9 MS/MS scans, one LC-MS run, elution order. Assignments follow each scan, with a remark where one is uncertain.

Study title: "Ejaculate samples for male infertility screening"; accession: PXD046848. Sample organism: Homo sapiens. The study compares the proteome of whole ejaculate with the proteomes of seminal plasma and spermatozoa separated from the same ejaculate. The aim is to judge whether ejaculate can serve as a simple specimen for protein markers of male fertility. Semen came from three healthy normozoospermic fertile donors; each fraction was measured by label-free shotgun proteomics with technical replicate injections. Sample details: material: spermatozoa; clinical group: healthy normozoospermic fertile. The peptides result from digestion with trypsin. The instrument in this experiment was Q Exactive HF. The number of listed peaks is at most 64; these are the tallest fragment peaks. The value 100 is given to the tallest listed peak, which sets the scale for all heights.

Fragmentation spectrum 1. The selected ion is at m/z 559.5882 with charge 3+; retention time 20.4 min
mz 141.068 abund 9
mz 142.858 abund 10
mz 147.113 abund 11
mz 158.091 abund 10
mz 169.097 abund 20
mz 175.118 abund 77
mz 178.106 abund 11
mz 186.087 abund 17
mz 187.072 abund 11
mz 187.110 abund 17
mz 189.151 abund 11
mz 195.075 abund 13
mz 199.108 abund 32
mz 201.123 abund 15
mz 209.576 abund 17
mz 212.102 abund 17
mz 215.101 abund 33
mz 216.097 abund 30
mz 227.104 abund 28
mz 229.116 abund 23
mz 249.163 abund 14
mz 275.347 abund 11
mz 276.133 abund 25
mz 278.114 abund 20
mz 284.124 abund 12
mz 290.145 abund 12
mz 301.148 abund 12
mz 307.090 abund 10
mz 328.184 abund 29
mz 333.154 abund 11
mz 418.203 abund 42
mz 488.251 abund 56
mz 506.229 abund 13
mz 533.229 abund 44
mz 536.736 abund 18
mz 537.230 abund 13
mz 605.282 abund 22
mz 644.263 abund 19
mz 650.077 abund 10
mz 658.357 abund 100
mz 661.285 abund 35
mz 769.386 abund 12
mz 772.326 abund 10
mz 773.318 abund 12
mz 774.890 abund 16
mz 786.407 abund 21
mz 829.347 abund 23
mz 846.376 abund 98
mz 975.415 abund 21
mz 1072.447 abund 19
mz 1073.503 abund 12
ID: VDLYNPEGQQDQDR (99%)
Annotation: 158.091 y1-NH3, 175.118 y1, 186.087 int(GQ), 187.072 int(EG), 187.110 a2, 201.123 int(DL-CO), 212.102 int(NP), 215.101 b2, 229.116 int(DL), 278.114 int(YN), 284.124 int(PEG), 290.145 y2, 328.184 b3, 418.203 y3, 488.251 int(LYNP), 533.229 y4, 536.736 y9++, 605.282 b5, 644.263 y5-NH3, 661.285 y5, 772.326 y6-NH3, 829.347 y7-NH3, 846.376 y7, 975.415 y8, 1072.447 y9

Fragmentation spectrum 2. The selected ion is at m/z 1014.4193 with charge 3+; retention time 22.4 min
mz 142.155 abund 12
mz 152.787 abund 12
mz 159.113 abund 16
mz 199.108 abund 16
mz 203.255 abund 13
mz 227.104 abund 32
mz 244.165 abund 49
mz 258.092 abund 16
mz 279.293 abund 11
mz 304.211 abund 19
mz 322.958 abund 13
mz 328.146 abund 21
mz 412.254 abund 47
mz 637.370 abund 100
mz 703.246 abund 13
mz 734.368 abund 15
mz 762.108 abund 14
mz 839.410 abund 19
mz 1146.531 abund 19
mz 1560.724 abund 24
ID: SVPC(cam)DSNEANEM(ox)MPETSSGYSDPQPAPK (30%); or SVPC(cam)DSNEANEMM(ox)PETSSGYSDPQPAPK (30%)
Too few site-determining ions to place the modification firmly.
Annotation (first sequence): 159.113 a2, 199.108 int(PE-CO), 227.104 int(PE), 244.165 y2, 258.092 int(PC(cam)), 412.254 y4, 637.370 y6, 839.410 y8, 1146.531 y11, 1560.724 y15

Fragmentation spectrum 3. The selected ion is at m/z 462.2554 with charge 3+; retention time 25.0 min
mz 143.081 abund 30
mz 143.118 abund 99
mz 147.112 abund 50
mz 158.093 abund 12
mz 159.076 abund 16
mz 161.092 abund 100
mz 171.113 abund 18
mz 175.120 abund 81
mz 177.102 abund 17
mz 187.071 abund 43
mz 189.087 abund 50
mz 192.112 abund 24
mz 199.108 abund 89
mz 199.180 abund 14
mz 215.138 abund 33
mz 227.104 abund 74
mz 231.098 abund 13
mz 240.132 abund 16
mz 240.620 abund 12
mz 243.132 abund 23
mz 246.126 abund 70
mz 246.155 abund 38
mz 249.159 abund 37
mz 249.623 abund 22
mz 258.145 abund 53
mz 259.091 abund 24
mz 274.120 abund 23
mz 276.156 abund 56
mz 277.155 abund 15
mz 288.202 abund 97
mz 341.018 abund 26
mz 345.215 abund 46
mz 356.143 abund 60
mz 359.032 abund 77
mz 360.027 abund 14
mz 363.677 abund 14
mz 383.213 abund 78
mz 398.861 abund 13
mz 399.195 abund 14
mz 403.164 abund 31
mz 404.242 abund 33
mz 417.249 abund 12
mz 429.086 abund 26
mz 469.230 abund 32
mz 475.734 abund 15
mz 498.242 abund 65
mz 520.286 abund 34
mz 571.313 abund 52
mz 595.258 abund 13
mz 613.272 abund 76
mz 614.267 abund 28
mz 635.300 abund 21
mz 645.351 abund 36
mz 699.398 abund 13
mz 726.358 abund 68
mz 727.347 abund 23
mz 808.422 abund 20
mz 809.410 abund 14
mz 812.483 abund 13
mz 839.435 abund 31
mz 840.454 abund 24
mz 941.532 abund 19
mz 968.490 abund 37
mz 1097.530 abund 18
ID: AVC(cam)LELKPEPTK (90%)
Annotation: 143.118 a2, 147.112 y1, 171.113 b2, 277.155 y5-H2O++, 345.215 y3, 571.313 y5, 699.398 y6, 812.483 y7, 941.532 y8

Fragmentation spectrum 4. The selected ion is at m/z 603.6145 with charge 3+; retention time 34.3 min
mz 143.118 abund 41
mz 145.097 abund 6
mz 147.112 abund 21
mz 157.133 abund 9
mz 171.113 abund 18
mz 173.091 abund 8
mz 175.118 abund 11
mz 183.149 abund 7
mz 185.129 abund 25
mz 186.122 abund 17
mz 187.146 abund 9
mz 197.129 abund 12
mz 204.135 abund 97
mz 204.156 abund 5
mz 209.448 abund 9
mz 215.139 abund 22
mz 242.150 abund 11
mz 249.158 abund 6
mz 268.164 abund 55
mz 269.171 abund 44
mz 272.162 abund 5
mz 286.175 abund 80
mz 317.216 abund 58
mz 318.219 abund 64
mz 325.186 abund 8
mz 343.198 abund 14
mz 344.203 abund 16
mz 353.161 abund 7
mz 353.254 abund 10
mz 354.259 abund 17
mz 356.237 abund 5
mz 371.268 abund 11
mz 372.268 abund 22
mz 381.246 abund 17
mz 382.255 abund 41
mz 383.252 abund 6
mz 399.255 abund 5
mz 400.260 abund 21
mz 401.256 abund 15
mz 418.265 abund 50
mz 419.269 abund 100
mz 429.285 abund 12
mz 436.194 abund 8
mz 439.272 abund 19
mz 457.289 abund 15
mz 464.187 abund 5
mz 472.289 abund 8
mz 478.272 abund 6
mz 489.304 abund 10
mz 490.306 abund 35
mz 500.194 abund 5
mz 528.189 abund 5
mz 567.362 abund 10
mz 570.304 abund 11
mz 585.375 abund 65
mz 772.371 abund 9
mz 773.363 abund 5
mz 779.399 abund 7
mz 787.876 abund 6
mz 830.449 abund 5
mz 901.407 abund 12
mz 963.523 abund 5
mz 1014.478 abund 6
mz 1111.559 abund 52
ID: AVM(ox)ADGHPLESDTFFR (90%)
Annotation: 143.118 a2, 171.113 b2, 175.118 y1, 325.186 b4-CH4SO, 570.304 y4, 772.371 y6, 901.407 y7, 1014.478 y8, 1111.559 y9

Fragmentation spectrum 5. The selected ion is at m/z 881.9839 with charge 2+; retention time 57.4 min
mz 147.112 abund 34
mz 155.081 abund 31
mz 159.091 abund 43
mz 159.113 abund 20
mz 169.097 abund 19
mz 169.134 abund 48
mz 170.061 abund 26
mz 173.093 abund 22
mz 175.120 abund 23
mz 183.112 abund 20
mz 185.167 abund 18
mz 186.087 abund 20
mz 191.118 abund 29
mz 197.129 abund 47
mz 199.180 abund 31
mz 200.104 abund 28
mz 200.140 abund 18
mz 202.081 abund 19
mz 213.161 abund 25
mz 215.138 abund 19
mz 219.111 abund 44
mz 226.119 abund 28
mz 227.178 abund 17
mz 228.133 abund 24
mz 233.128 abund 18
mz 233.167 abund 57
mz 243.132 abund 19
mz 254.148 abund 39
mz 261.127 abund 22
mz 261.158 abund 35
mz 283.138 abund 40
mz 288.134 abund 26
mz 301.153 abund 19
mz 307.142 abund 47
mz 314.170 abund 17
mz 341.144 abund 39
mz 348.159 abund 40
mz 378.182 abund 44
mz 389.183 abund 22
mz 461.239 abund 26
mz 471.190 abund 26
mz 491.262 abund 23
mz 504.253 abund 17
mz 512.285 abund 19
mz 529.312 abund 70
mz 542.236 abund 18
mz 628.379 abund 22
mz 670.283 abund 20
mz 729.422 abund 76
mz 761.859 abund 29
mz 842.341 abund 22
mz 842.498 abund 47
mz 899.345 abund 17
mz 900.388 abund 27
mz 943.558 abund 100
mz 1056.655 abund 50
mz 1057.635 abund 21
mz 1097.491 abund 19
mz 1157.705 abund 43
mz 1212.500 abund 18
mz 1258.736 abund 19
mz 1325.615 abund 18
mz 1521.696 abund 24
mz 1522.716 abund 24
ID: FLEDTTLTITVPAVSR (99%)
Annotation: 175.120 y1, 233.167 a2, 261.158 b2, 512.285 y5-NH3, 529.312 y5, 628.379 y6, 729.422 y7, 842.498 y8, 943.558 y9, 1056.655 y10, 1157.705 y11, 1258.736 y12

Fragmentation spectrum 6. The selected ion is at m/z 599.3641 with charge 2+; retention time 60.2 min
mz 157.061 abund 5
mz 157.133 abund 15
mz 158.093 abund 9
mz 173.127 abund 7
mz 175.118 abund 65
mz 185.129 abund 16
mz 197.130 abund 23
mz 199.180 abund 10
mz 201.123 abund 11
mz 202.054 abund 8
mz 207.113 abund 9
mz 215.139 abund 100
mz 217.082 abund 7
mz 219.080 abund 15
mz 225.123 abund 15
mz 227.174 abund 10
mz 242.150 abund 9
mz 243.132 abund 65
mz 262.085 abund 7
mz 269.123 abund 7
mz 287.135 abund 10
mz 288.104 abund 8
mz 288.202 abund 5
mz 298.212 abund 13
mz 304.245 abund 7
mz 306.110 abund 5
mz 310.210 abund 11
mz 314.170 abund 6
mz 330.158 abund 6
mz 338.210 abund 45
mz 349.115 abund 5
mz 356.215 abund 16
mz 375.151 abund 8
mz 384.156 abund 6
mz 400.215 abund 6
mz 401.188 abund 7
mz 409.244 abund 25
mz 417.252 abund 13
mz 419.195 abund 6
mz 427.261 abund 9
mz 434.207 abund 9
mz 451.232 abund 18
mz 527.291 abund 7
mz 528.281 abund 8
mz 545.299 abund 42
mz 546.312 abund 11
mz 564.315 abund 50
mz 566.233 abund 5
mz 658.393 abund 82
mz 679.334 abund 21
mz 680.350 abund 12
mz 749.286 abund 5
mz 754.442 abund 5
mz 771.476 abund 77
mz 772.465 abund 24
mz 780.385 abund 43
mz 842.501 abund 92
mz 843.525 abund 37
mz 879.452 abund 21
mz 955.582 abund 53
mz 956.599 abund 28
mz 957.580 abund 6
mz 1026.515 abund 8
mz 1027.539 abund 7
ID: ELLALIQLER (99%)
Annotation: 157.133 int(LA-CO), 158.093 y1-NH3, 175.118 y1, 185.129 int(LA), 199.180 int(LL-CO), 215.139 a2, 225.123 b2-H2O, 227.174 int(LL), 242.150 int(IQ), 243.132 b2, 287.135 y2-NH3, 298.212 int(LLA), 338.210 b3-H2O, 356.215 b3, 400.215 y3-NH3, 409.244 b4-H2O, 417.252 y3, 427.261 b4, 527.291 y4-H2O, 528.281 y4-NH3, 545.299 y4, 658.393 y5, 754.442 y6-NH3, 771.476 y6, 842.501 y7, 955.582 y8
Further peaks fit a co-eluting peptide: AM(ox)SIM(ox)NSFVTDIFER/3 at m/z 598.28, with 219.080 b2, 306.110 b3, 419.195 b4, 564.315 y4, 679.334 y5, 780.385 y6, 879.452 y7, 1026.515 y8

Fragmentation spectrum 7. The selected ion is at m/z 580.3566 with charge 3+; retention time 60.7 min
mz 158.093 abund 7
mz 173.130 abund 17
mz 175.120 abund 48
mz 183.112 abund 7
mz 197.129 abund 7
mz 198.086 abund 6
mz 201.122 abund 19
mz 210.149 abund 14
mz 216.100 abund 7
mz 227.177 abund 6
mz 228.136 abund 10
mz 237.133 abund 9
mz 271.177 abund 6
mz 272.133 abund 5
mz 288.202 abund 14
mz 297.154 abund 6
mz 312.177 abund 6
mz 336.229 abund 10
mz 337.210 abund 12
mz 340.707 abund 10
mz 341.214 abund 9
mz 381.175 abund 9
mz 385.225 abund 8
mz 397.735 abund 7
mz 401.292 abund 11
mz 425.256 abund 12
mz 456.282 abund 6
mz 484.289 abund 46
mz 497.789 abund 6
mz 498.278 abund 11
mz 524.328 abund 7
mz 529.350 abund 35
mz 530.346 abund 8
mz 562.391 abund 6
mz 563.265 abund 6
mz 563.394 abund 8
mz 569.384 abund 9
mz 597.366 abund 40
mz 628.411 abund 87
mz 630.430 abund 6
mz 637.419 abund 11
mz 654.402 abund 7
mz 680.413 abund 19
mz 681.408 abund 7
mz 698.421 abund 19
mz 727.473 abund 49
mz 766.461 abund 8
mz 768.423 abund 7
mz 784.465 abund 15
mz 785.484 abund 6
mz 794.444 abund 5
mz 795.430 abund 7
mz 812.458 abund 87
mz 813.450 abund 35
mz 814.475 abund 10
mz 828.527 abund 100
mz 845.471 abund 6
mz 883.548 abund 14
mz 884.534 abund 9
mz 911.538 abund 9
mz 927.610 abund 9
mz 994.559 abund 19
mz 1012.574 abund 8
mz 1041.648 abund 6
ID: RDIVLTNVTVVQLLR (99%)
Annotation: 158.093 y1-NH3, 173.130 int(VT-CO), 175.120 y1, 183.112 int(VT-H2O), 198.086 int(TN-H2O), 201.122 int(VT), 216.100 int(TN), 227.177 int(LL), 228.136 int(VQ), 271.177 y2-NH3, 272.133 b2, 288.202 y2, 340.707 b6-H2O++, 385.225 b3, 397.735 b7-H2O++, 401.292 y3, 484.289 b4, 497.789 b9-H2O++, 498.278 b9-NH3++, 529.350 y4, 597.366 b5, 628.411 y5, 680.413 b6-H2O, 698.421 b6, 727.473 y6, 784.465 a7, 794.444 b7-H2O, 795.430 b7-NH3, 812.458 b7, 828.527 y7, 911.538 b8, 927.610 y8, 994.559 b9-H2O, 1012.574 b9, 1041.648 y9

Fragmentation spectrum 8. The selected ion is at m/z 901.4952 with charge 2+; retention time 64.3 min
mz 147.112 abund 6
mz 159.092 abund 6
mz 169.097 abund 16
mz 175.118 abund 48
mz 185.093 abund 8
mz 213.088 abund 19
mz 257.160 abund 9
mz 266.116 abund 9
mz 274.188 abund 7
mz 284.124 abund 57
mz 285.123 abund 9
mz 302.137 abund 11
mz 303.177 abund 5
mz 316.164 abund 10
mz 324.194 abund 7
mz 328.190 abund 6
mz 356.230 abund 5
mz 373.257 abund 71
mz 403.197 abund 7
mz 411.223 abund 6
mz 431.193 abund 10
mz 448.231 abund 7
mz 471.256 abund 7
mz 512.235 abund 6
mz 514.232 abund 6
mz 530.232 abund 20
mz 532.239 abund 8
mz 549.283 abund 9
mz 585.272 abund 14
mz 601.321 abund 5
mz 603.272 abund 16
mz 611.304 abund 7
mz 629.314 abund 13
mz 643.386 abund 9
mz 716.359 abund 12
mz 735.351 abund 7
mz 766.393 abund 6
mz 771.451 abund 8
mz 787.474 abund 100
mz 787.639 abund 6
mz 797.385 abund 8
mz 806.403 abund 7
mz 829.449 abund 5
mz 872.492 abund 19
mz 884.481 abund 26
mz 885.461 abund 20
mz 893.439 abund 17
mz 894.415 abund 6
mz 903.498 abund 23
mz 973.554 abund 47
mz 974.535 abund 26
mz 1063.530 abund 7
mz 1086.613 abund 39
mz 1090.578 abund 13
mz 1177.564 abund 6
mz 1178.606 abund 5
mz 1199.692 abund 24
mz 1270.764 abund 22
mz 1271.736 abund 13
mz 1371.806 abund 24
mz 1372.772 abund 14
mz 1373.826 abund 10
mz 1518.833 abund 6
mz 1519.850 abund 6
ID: DPAFTALLTTQLQVQR (99%)
Annotation: 169.097 int(PA), 175.118 y1, 185.093 a2, 213.088 b2, 266.116 b3-H2O, 284.124 b3, 303.177 y2, 316.164 int(PAF), 403.197 a4, 431.193 b4, 471.256 int(TQLQ), 514.232 b5-H2O, 532.239 b5, 585.272 b6-H2O, 603.272 b6, 643.386 y5, 716.359 b7, 771.451 y6, 829.449 b8, 872.492 y7, 973.554 y8, 1086.613 y9, 1199.692 y10, 1270.764 y11, 1371.806 y12

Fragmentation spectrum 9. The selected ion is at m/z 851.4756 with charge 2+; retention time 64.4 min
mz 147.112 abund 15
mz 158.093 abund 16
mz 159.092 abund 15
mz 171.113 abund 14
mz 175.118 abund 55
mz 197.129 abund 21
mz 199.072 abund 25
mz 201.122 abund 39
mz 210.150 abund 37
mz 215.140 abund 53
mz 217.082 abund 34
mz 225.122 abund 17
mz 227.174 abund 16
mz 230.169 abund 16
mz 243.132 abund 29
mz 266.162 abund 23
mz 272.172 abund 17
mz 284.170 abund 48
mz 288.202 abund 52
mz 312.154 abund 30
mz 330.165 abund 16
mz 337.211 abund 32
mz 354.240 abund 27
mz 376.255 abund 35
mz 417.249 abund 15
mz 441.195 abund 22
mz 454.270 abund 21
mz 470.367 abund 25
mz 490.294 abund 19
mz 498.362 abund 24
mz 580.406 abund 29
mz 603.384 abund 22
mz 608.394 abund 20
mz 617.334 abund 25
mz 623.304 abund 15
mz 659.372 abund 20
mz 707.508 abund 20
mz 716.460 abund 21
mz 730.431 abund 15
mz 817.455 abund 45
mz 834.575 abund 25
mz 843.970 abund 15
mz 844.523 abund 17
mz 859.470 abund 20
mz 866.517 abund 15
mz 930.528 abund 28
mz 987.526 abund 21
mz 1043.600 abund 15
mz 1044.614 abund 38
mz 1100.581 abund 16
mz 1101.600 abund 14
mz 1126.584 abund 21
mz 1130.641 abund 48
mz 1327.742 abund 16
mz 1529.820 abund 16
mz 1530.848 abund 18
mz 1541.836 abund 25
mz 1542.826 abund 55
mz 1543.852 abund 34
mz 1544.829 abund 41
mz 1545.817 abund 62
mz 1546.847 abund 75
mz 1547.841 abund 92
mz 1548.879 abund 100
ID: ELSELSLLSLYGIHK (99%)
Annotation: 147.112 y1, 215.140 a2, 225.122 b2-H2O, 243.132 b2, 284.170 y2, 312.154 b3-H2O, 330.165 b3, 441.195 b4-H2O, 454.270 y4, 617.334 y5, 730.431 y6, 817.455 y7, 930.528 y8, 1043.600 y9, 1130.641 y10